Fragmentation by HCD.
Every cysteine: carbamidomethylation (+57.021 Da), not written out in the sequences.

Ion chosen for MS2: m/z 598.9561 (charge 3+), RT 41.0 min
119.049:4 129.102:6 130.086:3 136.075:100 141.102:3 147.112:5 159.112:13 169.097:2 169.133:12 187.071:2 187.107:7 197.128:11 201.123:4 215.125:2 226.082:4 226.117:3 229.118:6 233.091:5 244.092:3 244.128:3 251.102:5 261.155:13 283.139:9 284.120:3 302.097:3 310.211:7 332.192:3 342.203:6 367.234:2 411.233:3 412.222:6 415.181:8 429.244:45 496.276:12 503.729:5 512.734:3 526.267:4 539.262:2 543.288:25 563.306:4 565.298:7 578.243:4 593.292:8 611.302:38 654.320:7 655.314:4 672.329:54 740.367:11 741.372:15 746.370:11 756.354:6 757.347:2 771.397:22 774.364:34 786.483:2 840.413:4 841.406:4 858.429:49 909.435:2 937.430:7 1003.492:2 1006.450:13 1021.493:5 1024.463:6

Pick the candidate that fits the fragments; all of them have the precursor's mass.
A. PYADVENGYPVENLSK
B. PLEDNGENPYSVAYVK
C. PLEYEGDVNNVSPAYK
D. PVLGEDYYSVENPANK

Option: D; peptide: PVLGEDYYSVENPANK. Compare the matched b and y ions: 1 for A, 1 for B, 2 for C and 18 for D.

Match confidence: 0.99
Assigned peaks:
147.112	y1
261.155	y2
332.192	y3
429.244	y4
215.125	y4(2+)
543.288	y5
672.329	y6
771.397	y7
858.429	y8
1021.493	y9
197.128	b2
310.211	b3
367.234	b4
496.276	b5
611.302	b6
774.364	b7
937.430	b8
1024.463	b9
129.102	y1-18
130.086	y1-17
244.128	y2-17
411.233	y4-18
412.222	y4-17
654.320	y6-18
840.413	y8-18
841.406	y8-17
756.354	b7-18
1006.450	b9-18
169.133	a2
746.370	a7
909.435	a8
141.102	int(PA-28)
159.112	int(SV-28)
169.097	int(PA)
187.071	int(GE)
187.107	int(SV)
201.123	int(VE-28)
226.082	int(EN-18)
229.118	int(VE)
233.091	int(YS-18)
244.092	int(EN)
251.102	int(YS)
283.139	int(NPA)
302.097	int(GED)
415.181	int(LGED)
136.075	Imm-Y